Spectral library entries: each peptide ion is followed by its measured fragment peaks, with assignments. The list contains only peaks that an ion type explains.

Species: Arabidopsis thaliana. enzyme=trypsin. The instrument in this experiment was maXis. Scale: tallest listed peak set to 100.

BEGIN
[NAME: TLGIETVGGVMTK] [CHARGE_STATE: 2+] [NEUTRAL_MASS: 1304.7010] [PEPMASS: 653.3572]
mz I Annotation
1091.578 100 y11
592.312 99 y6
272.160 72 b3
921.473 60 y9
215.137 57 b2
792.430 34 y8
535.286 26 y5
903.453 25 y9-18
379.194 21 y3
END
Confidence in the match: 99%